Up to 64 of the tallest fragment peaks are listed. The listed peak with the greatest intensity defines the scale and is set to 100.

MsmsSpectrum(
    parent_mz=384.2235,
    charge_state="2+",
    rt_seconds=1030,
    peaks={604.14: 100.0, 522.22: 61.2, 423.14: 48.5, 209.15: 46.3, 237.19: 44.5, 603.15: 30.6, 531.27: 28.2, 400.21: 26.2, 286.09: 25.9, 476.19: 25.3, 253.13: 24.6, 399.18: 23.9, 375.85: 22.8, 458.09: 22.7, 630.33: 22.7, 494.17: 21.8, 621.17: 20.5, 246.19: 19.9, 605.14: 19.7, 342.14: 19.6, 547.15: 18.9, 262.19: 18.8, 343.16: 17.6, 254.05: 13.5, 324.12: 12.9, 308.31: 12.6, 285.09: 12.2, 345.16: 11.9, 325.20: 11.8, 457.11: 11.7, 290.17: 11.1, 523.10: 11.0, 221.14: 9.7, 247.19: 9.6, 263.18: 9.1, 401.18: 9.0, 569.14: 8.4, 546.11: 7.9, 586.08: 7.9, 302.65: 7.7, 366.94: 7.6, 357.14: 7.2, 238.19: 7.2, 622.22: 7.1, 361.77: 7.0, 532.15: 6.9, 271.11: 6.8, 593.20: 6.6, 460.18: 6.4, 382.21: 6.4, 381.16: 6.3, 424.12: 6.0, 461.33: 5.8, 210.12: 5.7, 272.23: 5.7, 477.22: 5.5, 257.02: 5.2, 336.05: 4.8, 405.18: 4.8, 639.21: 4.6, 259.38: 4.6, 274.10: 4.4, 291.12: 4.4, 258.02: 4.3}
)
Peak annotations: 246.19 = y2 +VK, 345.16 = y3 +V, 460.18 = y4 +D, 531.27 = y5 +A, 630.33 = y6 +V, 237.19 = b2 +HV, 423.14 = b4 +AD, 522.22 = b5 +V, 290.17 = b3-H2O, 405.18 = b4-H2O, 209.15 = a2, 424.12 = b4 M+1, 523.10 = b5 M+1, 532.15 = y5 M+1
Best candidate: HVADVVK - near certain, 99%
Monoisotopic mass: 766.4337 Da
Precursor error: -1.7 ppm
Explained intensity: 32%
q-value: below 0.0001
Taxon: Bacillus subtilis
Residues the ladder does not order: V6-K7

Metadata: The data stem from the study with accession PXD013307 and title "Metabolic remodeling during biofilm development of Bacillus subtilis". Origin (species): Bacillus subtilis subsp. subtilis NCIB 3610 = ATCC 6051 = DSM 10. Digestion was done with trypsin. The spectra were recorded with HCD fragmentation. Fragment tolerance: 0.5 m/z.